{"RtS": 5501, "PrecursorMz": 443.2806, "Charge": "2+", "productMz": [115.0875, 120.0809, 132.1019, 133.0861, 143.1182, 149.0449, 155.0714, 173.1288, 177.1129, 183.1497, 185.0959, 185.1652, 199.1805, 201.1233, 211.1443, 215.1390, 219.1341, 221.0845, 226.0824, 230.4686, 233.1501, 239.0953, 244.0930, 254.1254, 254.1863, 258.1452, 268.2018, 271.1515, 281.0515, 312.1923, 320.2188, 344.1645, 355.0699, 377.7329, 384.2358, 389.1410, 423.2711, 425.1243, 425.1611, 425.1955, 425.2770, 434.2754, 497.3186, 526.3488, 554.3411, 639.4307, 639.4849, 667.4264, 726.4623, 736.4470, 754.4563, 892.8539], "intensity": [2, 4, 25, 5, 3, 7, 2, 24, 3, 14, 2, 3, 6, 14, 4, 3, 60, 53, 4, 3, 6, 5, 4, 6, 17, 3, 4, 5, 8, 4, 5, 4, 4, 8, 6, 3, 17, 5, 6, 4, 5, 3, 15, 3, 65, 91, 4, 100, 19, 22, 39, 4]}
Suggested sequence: NRLLGISL (near certain, 99%)
Modified residues: none | Calculated monoisotopic mass: 884.5444 Da | Precursor error: +2.6 ppm | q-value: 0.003 | Protein: Mitochondrial intermediate peptidase (MIPEP, Q99797) | Position in protein: 395-402 | Precursor neutral mass: 884.547 Da | Residues the ladder does not order: N1-R2
Fragment matches:
132.1019 y1
219.1341 y2
271.1515 b2
384.2358 b3
497.3186 b4
554.3411 b5
667.4264 b6
754.4563 b7
377.7329 b7(2+)
201.1233 y2-H2O
254.1254 b2-NH3
736.4470 b7-H2O
526.3488 a5
639.4307 a6
726.4623 a7
434.2754 p-H2O(2+)
258.1452 internal GIS

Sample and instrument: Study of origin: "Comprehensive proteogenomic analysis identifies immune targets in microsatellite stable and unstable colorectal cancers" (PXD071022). Sample: Homo sapiens. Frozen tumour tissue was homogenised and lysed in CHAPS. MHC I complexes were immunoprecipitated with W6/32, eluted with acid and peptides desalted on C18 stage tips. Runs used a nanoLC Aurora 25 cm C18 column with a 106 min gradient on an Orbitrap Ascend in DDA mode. A protease was not used on the sample before the peptides were measured. Instrument: Orbitrap Ascend.